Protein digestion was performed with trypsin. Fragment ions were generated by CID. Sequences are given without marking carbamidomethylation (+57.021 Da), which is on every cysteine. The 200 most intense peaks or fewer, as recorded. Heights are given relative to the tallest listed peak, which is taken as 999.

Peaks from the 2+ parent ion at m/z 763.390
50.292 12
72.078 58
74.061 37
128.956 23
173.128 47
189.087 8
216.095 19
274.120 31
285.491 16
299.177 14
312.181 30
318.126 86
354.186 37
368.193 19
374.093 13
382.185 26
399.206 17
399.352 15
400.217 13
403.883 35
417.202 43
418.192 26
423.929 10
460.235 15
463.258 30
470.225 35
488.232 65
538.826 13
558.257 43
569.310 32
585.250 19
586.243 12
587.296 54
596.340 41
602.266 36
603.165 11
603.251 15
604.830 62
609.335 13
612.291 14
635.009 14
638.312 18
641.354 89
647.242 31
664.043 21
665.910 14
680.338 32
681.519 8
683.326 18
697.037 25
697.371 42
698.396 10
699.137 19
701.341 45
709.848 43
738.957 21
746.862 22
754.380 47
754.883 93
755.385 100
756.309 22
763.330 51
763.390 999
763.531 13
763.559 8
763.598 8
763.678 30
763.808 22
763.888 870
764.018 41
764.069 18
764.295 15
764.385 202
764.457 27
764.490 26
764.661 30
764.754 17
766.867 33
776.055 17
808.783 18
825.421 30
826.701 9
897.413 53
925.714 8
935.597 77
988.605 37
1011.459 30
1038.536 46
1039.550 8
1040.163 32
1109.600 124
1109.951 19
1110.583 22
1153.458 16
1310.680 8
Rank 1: TDTVANVQGAAVSHR
Probability: 0.98
Mods: none
Formula: C62H104N22O23
Theoretical neutral mass: 1524.7645 Da
Share of listed intensity explained: 22%
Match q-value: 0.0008
Order taken from the database: T1-T3, G9-A10, A11-V12, H14-R15
Fragment ions:
  312.181 y2
  399.206 y3
  569.310 y5
  697.371 y7
  825.421 y8
  1038.536 y10
  604.830 y12++
  318.126 b3
  417.202 b4
  488.232 b5
  602.266 b6
  701.341 b7
  382.185 y3-NH3
  680.338 y7-NH3
  470.225 b5-H2O
  585.250 b6-NH3
  683.326 b7-H2O
  1011.459 b11-NH3
  74.061 a1
  189.087 a2
  460.235 a5
  754.380 p-H2O++
  754.883 p-NH3++
  72.078 Imm-V
  755.385 p-NH3++ isotope